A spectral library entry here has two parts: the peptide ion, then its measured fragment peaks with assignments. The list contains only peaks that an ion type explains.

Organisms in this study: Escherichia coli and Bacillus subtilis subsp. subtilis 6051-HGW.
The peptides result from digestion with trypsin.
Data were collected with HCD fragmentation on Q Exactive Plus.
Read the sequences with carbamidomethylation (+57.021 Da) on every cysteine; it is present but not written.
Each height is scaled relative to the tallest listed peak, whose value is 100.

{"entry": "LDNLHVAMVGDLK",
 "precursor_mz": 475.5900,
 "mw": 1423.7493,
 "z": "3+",
 "ions": {"104.0532": [7, "imm. M"], "110.0717": [50, "imm. H"], "129.1024": [41, "y1-H2O"], "130.0866": [24, "y1-NH3"], "143.1174": [2, "int. VA-CO"], "147.1129": [46, "y1"], "171.1131": [2, "int. VA"], "201.1232": [28, "a2"], "203.0864": [2, "int. AM"], "203.1208": [3, "int. MV-CO"], "209.1400": [9, "int. HV-CO"], "223.1546": [3, "int. LH-CO"], "229.1180": [14, "b2"], "230.0769": [22, "int. DN"], "231.1163": [2, "int. MV"], "237.1342": [8, "int. HV"], "242.1862": [10, "y2-H2O"], "251.1505": [7, "int. LH"], "260.1968": [100, "y2"], "272.1245": [10, "int. VGD"], "297.1558": [9, "b5++"], "302.1537": [2, "int. VAM"], "343.1610": [6, "b3"], "350.2204": [2, "int. LHV"], "357.2127": [2, "y3-H2O"], "365.1938": [14, "int. NLH"], "375.2246": [3, "y3"], "403.1661": [5, "int. MVGD"], "432.2452": [27, "y4"], "439.2142": [2, "b4-NH3"], "456.2457": [2, "b4"], "464.2605": [6, "int. NLHV"], "480.2203": [31, "int. DNLH"], "485.2627": [41, "y9++"], "531.3143": [20, "y5"], "541.8027": [6, "y10++"], "565.3068": [6, "a5"], "593.3045": [12, "b5"], "598.8271": [16, "y11++"], "647.3372": [5, "y12-H2O++"], "647.8260": [9, "y12-NH3++"], "656.3392": [52, "y12++"], "662.3544": [24, "y6"], "692.3718": [6, "b6"], "733.3912": [48, "y7"], "763.4131": [13, "b7"], "832.4589": [44, "y8"], "894.4493": [10, "b8"], "969.5163": [23, "y9"]}}
Estimated confidence: firm

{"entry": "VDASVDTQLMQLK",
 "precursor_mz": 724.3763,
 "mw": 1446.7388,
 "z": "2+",
 "ions": {"101.0711": [4, "imm. Q"], "129.1025": [5, "y1-H2O"], "130.0863": [6, "y1-NH3"], "147.1126": [19, "y1"], "159.0765": [15, "int. AS"], "187.0721": [4, "int. DA"], "187.1074": [42, "a2"], "215.1024": [100, "b2"], "230.1137": [4, "int. TQ"], "256.0932": [16, "int. DAS-H2O"], "260.1062": [6, "int. MQ"], "260.1964": [21, "y2"], "274.1027": [17, "int. DAS"], "286.1399": [35, "b3"], "345.1786": [6, "a4"], "355.1611": [53, "b4-H2O"], "371.2298": [8, "y3-NH3"], "373.1703": [22, "b4"], "388.2551": [13, "y3"], "444.2411": [5, "a5"], "454.2285": [6, "b5-H2O"], "458.2229": [6, "int. DTQL"], "472.2396": [4, "b5"], "519.2949": [39, "y4"], "569.2563": [4, "b6-H2O"], "632.3765": [18, "y5"], "743.4170": [5, "y6-NH3"], "760.4349": [7, "y6"], "861.4814": [23, "y7"], "958.4932": [12, "y8-H2O"], "976.5159": [98, "y8"], "1075.5791": [31, "y9"], "1162.6206": [35, "y10"], "1233.6511": [7, "y11"], "1348.6620": [5, "y12"]}}
Estimated confidence: firm

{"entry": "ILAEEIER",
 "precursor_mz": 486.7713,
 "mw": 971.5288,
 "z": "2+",
 "ions": {"84.0450": [4, "imm. E-H2O"], "86.0969": [100, "imm. L/I"], "102.0555": [3, "imm. E"], "157.1335": [11, "int. LA-CO"], "173.0926": [1, "int. AE-CO"], "175.1186": [9, "y1"], "185.1282": [7, "int. LA"], "199.1802": [53, "a2"], "201.0870": [2, "int. AE"], "215.1393": [2, "int. EI-CO"], "227.1749": [20, "b2"], "243.1331": [1, "int. EI"], "298.2119": [1, "b3"], "314.1711": [1, "int. LAE"], "417.2440": [3, "y3"], "546.2871": [8, "y4"], "675.3302": [8, "y5"], "746.3658": [32, "y6"], "859.4490": [3, "y7"]}}
Estimated confidence: firm